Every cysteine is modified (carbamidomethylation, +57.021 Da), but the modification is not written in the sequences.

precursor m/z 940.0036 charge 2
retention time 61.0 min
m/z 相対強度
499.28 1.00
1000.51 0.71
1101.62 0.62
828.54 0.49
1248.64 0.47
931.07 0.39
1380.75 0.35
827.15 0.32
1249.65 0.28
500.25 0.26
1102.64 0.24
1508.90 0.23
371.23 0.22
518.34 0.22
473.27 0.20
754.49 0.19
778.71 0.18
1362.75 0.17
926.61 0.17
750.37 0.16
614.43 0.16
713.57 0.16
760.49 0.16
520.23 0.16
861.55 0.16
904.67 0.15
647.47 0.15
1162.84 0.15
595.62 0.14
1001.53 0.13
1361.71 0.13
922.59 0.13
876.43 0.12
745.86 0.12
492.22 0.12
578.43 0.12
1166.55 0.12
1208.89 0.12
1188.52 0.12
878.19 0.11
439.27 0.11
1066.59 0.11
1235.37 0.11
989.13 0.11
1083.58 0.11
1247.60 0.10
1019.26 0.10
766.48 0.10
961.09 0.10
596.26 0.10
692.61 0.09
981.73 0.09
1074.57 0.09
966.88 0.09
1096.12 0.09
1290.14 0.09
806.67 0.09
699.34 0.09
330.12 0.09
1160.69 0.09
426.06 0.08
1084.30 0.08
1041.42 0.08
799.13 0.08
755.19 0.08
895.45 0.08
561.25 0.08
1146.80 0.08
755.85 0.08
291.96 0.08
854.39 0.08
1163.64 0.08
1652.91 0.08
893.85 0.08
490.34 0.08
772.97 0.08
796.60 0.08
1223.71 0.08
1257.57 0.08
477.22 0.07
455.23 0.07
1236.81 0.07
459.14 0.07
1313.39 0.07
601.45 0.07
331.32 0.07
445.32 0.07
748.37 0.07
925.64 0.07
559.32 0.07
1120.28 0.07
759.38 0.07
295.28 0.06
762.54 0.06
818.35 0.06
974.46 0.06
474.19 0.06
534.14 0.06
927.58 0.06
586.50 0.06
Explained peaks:
ion	m/z
y4	499.28
y5 +D	614.43
y6 +V	713.57
y7 +D	828.54
y9 +GD	1000.51
y10 +T	1101.62
y11 +F	1248.64
y12 +L	1361.71
y15 +GSF	1652.91
y15++	827.15
b5	518.34
b7 +LF	778.71
b11	1166.55
b13 +VD	1380.75
y8-H2O	925.64
y8-NH3	926.61
y10-H2O	1083.58
b7-H2O	760.49
b8-H2O	861.55
b12-H2O	1247.60
b13-H2O	1362.75
a5	490.34
a7	750.37
y3 or b4	371.23
y13++ or b14++	755.19
y13 or b14	1508.90
precursor-H2O++	931.07
y8-NH3 iso1	927.58
y9 iso1	1001.53
y10 iso1	1102.64
y11 iso1	1249.65
Match: ILGSFLFTGDDVDKPVR
Confidence: confident, 99%
PTMs: none
Formula: C86H135N21O26
Calculated mass: 1877.9887 Da
Precursor error: +2.1 ppm
Measured neutral mass: 1877.993 Da
Order not shown by the fragments: G3-F5, G9-D10, K14-R17

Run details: Sample source (organism): Cutibacterium granulosum DSM 20700. The sample was digested using trypsin. Fragmentation was carried out by CID, with Orbitrap Fusion Lumos as the instrument. Expect fragment mass errors of up to 0.5 m/z.